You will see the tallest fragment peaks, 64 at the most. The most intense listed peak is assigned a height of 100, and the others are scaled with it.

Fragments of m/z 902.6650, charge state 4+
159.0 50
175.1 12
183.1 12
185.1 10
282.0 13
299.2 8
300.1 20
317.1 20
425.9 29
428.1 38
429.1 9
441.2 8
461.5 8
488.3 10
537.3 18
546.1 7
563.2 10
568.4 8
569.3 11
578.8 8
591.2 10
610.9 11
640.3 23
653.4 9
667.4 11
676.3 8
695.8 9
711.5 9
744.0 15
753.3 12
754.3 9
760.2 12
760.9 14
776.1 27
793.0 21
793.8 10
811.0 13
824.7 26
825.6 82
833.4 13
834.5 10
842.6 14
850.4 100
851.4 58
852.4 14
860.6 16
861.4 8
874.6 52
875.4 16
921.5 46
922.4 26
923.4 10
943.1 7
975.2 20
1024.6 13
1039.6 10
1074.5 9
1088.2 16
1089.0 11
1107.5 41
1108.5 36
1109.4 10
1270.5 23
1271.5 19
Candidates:
1) (+229.16)-LRS(+79.97)YEDM(+15.99)IGEEVPSDQYYWAPLAQHER: 0.99
Modifications: a TMT 6/10/11-plex tag on the N-terminus, phosphorylation on S3 and oxidation on M7
Elemental formula: C154[13C]4H233N39[15N]O53PS
Calculated monoisotopic mass: 3606.6330 Da
Mass error: -0.6 ppm
Intensity explained: 62%
From protein: Catenin delta-1 (CTNND1, O60716)
Location: 318-344
Residues whose order the peaks leave open: L1-D6, E10-V12, P13-Q16, H25-E26
Peaks accounted for:
ion	m/z
Imm-W	159.0
y1+	175.1
y7++	425.9
y3+	441.2
y8++	461.5
b6-H3PO4++	488.3
b6++	537.3
b3-H3PO4+	568.4
y4+	569.3
b7++	610.9
y5+	640.3
b8++	667.4
b9++	695.8
b10-H3PO4++	711.5
y6+	753.3
b11-H3PO4++	776.1
b12-H3PO4++	825.6
y7-NH3+	833.4
y7+	850.4
y7+ M+1	851.4
b12++	874.6
y8+	921.5
y8+ M+1	922.4
b16++	1088.2
y9+	1107.5
y9+ M+1	1108.5
y10+	1270.5
y10+ M+1	1271.5

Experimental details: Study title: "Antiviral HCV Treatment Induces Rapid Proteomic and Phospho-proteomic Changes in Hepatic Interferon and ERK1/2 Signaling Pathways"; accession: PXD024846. The material is from Homo sapiens. Experimental condition: material: liver biopsy; clinical group: chronic hepatitis C virus infection; treatment: before and after direct-acting antiviral therapy mixed in TMT plex. The peptides were measured on Orbitrap Fusion. Fragment masses are of low resolution, good to about 0.5 m/z.